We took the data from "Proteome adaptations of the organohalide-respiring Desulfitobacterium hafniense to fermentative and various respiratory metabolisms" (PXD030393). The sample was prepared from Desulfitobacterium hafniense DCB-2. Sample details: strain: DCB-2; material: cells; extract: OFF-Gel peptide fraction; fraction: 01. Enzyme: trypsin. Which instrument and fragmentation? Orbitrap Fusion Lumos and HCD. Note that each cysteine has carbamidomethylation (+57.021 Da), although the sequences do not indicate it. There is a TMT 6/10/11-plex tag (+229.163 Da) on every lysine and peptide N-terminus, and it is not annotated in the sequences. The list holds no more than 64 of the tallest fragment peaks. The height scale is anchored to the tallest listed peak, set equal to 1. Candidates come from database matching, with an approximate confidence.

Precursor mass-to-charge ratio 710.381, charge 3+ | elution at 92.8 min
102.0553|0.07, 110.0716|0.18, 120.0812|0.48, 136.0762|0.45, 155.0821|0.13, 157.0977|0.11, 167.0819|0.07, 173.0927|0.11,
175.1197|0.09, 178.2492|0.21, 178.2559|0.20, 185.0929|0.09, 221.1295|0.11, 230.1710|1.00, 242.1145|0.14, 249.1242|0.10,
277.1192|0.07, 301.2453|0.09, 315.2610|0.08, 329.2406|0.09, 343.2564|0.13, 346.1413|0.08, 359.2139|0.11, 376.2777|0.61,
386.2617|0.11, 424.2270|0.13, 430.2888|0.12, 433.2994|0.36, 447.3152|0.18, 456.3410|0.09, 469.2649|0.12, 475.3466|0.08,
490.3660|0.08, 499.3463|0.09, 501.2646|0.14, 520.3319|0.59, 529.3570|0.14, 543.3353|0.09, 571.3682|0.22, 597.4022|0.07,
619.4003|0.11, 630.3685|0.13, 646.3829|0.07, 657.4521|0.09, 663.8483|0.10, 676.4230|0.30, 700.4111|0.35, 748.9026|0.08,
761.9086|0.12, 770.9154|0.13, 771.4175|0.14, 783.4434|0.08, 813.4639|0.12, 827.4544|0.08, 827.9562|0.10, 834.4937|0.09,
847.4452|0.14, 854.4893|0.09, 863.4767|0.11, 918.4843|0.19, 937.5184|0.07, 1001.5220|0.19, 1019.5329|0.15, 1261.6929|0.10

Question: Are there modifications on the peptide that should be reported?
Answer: Yes, the following: deamidation on N3 and oxidation on M5.

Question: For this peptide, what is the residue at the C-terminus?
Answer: Residue: lysine (K).

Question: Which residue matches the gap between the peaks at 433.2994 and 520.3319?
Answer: The separation is 87.0325, consistent with serine (S) at residue mass 87.0320.

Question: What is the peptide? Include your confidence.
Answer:
1. ILN[+0.9840]EM[+15.9949]ATFESAGVSGK (99%)

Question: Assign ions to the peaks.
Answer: immonium E (102.0553), immonium F (120.0812), tag ion (230.1710), a1 (315.2610), b1 (343.2564), y1 (376.2777), y2 (433.2994), b2 (456.3410), y3 (520.3319), b3 (571.3682), y4 (619.4003), y5 (676.4230), b4 (700.4111), b5-64 (783.4434), y7 (834.4937), b5 (847.4452), b6-64 (854.4893), b6 (918.4843), b7-18 (1001.5220), b7 (1019.5329)

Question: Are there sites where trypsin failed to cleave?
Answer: No missed cleavages.

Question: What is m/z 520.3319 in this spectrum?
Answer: m/z 520.3319, ion y3, the last 3 residues (SGK), charge 1+.